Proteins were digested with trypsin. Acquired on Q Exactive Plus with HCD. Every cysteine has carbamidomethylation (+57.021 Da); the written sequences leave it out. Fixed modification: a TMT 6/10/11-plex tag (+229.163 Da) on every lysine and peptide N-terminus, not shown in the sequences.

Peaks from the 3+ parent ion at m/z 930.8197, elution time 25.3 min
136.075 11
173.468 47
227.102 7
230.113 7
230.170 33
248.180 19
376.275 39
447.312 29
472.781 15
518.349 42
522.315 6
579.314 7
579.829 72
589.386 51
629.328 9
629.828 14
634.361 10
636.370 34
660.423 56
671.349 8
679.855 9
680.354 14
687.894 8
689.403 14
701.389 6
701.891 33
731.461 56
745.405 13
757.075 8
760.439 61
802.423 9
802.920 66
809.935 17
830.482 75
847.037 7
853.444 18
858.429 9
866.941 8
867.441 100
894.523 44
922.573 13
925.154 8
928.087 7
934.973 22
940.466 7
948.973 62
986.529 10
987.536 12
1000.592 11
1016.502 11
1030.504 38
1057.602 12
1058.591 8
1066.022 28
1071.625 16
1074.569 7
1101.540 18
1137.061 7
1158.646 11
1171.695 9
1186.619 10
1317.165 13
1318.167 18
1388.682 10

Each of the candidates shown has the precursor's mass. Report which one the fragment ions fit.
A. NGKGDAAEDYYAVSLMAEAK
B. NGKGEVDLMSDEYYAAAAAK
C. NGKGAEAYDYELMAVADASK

B; NGKGEVDLMSDEYYAAAAAK. The number of matched b and y ions is 2 for A, 23 for B and 1 for C.

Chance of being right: 0.99
Assignments:
- Imm-Y, 136.075
- cleaved tag, 230.170
- y1, 376.275
- y2, 447.312
- b5++, 472.781
- y3, 518.349
- b6++, 522.315
- b7++, 579.829
- y4, 589.386
- b8++, 636.370
- y5, 660.423
- b9++, 701.891
- y6, 731.461
- b10++, 745.405
- b11++, 802.920
- b12-H2O++, 858.429
- b12++, 867.441
- y7, 894.523
- prec-NH3+++, 925.154
- b13-NH3++, 940.466
- b13++, 948.973
- b14++, 1030.504
- b15++, 1066.022
- b16++, 1101.540
- b17++, 1137.061
- b7, 1158.646
- y9, 1186.619
- y11, 1388.682